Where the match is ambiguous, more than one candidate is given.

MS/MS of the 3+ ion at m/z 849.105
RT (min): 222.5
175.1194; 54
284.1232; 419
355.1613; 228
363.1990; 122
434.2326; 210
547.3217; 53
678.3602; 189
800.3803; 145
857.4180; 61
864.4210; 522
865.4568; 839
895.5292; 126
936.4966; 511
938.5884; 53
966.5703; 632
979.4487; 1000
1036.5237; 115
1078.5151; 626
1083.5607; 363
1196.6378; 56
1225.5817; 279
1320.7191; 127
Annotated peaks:
979.45,y9
966.57,b9
1078.52,y10
864.42,y8
284.12,internal PAD
1083.56,b21-NH3²⁺
1225.58,y11
355.16,internal APAD
434.23,y4
678.36,y6
1320.72,b13
895.53,b8
363.20,y3
175.12,y1
547.32,y5
Interpretation: GVRLELLNAPADAFVDGEMIASTR
Match probability: 90%
Modified residues: none; Molecular formula: C110H181N31O36S; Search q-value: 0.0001; Protein's organism: Pseudomonas putida; Measured neutral mass: 2544.293 Da

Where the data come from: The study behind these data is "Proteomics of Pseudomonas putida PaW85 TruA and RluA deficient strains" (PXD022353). The material is from Pseudomonas putida KT2440. Sample conditions: strain: PaW85 (KT2440 isogenic); material: whole cells; genotype: rluA deletion; medium: M9 glucose + casamino acids; time: mid-log phase. Proteins were subjected to digestion with trypsin. The peptides were measured on LTQ Orbitrap XL.